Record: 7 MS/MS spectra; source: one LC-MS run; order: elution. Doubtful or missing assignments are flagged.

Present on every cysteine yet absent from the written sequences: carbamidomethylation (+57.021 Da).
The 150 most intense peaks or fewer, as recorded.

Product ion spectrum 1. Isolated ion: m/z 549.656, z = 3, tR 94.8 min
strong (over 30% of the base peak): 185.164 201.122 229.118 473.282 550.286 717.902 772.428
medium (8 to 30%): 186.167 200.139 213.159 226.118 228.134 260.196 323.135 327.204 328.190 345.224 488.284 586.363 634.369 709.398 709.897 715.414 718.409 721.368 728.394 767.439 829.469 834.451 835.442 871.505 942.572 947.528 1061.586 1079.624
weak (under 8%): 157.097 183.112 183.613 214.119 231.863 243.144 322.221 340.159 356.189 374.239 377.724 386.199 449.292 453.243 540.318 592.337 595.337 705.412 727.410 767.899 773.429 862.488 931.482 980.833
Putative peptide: LVNLQHLDLLNNKL, probability 99%
Elemental formula: C74H127N21O21
Neutral mass: 1645.946 Da
Ions assigned: 185.164 a2+; 186.167 a2+ isotope; 213.159 b2+; 260.196 y2+; 327.204 b3+; 374.239 y3+; 488.284 y4+; 540.318 y9++; 595.337 y10-H2O++; 705.412 b6+; 709.398 y12-NH3++; 709.897 y12-NH3++ isotope; 717.902 y12++; 718.409 y12++ isotope; 767.439 y13++; 829.469 y7+; 942.572 y8+; 1079.624 y9+

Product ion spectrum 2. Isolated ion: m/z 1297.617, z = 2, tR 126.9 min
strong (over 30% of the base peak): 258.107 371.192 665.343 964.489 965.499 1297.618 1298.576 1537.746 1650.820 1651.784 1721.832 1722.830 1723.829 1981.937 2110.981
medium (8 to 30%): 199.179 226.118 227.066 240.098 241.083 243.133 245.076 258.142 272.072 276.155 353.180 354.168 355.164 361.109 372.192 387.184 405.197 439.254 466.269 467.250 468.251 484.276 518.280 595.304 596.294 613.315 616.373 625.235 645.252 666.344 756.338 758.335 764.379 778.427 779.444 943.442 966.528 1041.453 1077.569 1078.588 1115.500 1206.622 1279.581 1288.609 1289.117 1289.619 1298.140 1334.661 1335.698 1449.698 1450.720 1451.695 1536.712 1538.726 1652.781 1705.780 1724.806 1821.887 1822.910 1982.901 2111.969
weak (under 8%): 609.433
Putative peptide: QELIECVAN(deam)SDEQLGELFLEEK, probability 45%; QELIECVANSDEQ(deam)LGELFLEEK, probability 40%; QELIECVANSDEQLGELFLEEK at M+1, probability 5%
Neutral mass: 2593.219 Da
Ions assigned for the leading candidate: 227.066 internal DE-H2O; 240.098 b2-H2O+; 241.083 b2-NH3+; 243.133 internal EL; 245.076 internal DE; 258.107 b2+; 258.142 y2-H2O+; 276.155 y2+; 353.180 b3-H2O+; 354.168 b3-NH3+; 371.192 b3+; 372.192 b3+ isotope; 387.184 y3-H2O+; 405.197 y3+; 466.269 b4-H2O+; 467.250 b4-NH3+; 468.251 b4-NH3+ isotope; 484.276 b4+; 518.280 y4+; 595.304 b5-H2O+; 596.294 b5-NH3+; 613.315 b5+; 665.343 y5+; 666.344 y5+ isotope; 756.338 b6-NH3+; 778.427 y6+; 943.442 b8+; 964.489 y8+; 965.499 y8+ isotope; 1041.453 b9-NH3+; 1077.569 y9+; 1288.609 precursor-H2O++; 1289.117 precursor-H2O++ isotope; 1289.619 precursor-H2O++ 2nd isotope; 1334.661 y11+; 1449.698 y12+; 1536.712 y13+; 1651.784 y14+; 1652.781 y14+ isotope; 1705.780 y15-NH3+; 1722.830 y15+; 1723.829 y15+ isotope; 1821.887 y16+; 1981.937 y17+; 2110.981 y18+; 2111.969 y18+ isotope

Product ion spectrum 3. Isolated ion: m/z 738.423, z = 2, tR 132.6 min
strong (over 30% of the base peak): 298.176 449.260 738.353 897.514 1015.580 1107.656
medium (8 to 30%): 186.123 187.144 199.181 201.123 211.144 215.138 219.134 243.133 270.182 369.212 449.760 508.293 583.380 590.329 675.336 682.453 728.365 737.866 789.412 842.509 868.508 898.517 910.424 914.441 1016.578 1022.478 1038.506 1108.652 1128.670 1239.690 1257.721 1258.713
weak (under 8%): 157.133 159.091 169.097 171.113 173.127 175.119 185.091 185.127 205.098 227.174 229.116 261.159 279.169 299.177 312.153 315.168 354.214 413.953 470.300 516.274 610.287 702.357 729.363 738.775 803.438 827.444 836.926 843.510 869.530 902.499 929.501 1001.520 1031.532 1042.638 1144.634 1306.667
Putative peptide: LLDKLVGEFLEVT, probability 99%
Elemental formula: C69H114N14O21
Neutral mass: 1474.831 Da
Ions assigned: 199.181 a2+; 201.123 y2-H2O+; 219.134 y2+; 227.174 b2+; 270.182 internal LVG; 470.300 b4+; 508.293 b9++; 583.380 b5+; 590.329 y5-H2O+; 682.453 b6+; 868.508 b8+; 1015.580 b9+; 1016.578 b9+ isotope; 1128.670 b10+; 1239.690 b11-H2O+; 1257.721 b11+

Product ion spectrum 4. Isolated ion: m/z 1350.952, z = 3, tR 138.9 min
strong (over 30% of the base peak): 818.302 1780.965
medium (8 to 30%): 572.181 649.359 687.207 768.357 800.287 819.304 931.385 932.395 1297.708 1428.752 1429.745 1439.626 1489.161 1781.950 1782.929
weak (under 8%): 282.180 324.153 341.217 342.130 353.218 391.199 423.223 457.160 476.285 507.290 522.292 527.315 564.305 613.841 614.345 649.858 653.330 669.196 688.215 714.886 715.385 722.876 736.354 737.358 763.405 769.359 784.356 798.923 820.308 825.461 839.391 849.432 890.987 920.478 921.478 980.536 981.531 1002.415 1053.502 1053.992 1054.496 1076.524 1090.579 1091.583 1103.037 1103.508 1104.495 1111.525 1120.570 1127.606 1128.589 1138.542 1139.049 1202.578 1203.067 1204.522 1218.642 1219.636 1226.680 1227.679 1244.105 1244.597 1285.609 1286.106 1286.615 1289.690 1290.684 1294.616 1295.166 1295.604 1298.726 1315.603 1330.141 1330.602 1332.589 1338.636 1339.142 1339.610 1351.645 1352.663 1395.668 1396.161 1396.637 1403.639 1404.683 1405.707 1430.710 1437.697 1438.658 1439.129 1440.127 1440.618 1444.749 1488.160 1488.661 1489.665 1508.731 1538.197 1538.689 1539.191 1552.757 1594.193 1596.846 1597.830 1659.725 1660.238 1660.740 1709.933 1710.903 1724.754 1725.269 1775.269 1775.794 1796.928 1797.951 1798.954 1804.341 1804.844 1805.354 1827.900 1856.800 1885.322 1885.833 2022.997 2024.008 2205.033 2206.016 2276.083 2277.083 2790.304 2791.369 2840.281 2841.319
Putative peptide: GILGYTEDQVVSCNFNSDSHSSTFDAGAGIALNDNFVK at M+1, probability 20%; GILGYTEDQVVSCN(deam)FNSDSHSSTFDAGAGIALNDNFVK, probability 5%; GILGYTEDQVVSCNFN(deam)SDSHSSTFDAGAGIALNDNFVK, probability 5%
Neutral mass: 4049.834 Da (M+1 peak)
Ions assigned for the leading candidate: 341.217 b4+; 507.290 y4+; 736.354 y6+; 737.358 y6+ isotope; 849.432 y7+; 920.478 y8+; 921.478 y8+ isotope; 1076.524 b10+; 1090.579 y10+; 1091.583 y10+ isotope; 1218.642 y12+; 1219.636 y12+ isotope; 1289.690 y13+; 1290.684 y13+ isotope; 1404.683 y14+

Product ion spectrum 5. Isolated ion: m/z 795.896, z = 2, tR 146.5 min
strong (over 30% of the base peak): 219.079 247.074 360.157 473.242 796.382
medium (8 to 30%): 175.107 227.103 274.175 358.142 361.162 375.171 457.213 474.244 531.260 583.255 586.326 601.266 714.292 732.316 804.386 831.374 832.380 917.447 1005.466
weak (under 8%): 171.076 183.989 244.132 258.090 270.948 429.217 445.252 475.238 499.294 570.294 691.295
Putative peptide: DMIILPEMVGSMVGV, probability 90%
Elemental formula: C69H119N15O21S3
Neutral mass: 1589.777 Da
Ions assigned: 175.107 y2+; 219.079 a2+; 227.103 internal PE; 247.074 b2+; 274.175 y3+; 358.142 internal PEM; 360.157 b3+; 361.162 b3+ isotope; 375.171 internal MVGS; 457.213 internal PEMV; 473.242 b4+; 474.244 b4+ isotope; 531.260 y6-H2O+; 586.326 b5+; 601.266 internal PEMVGS; 1005.466 y10+

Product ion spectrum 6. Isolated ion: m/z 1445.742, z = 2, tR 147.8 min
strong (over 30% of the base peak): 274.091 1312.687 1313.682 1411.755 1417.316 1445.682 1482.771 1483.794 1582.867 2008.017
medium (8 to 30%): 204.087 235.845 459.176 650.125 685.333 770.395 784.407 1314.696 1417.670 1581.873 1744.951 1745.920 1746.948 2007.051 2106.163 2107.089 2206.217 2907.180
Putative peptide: ILDDEVVVDFYVAVPEIMTELNPLR at M+1, probability 90%
Elemental formula: C132H209N29O41S
Neutral mass: 2889.469 Da (M+1 peak)
Ions assigned: 685.333 b6+; 784.407 b7+; 1312.687 y11+; 1313.682 y11+ isotope; 1314.696 y11+ 2nd isotope; 1411.755 y12+; 1482.771 y13+; 1581.873 y14+; 1582.867 y14+ isotope; 1744.951 y15+; 2007.051 y17+

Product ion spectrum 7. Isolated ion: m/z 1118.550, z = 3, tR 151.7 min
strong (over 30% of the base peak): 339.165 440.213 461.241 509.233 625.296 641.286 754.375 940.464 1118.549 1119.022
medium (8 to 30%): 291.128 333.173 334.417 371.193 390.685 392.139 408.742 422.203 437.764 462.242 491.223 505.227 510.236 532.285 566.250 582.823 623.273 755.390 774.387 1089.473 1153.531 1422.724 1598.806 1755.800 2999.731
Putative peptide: Q(-nh3)VQTSGGLWTECIAQLSPEQQAAIQELLNSA, probability 20%; QVQ(-nh3)TSGGLWTECIAQLSPEQQAAIQELLNSA, probability 20%
These differ only in where the modification sits.
Neutral mass: 3352.628 Da
Ions assigned for the leading candidate: 291.128 y3+; 339.165 b3+; 371.193 internal IQE; 422.203 b4-H2O+; 440.213 b4+; 509.233 b5-H2O+; 510.236 b5-H2O+ isotope; 566.250 b6-H2O+; 623.273 b7-H2O+; 625.296 internal PEQQAA; 641.286 b7+; 754.375 b8+; 774.387 y7+; 940.464 b9+; 1118.549 precursor+++; 1153.531 b11-NH3+; 1598.806 y15+; 1755.800 b16+

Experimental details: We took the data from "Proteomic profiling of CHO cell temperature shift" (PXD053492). The biological source of the sample is Cricetulus griseus. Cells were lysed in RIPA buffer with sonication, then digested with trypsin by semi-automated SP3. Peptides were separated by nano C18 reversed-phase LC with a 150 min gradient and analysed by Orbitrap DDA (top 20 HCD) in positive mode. For digestion, trypsin was used. Acquired on Orbitrap Eclipse with HCD.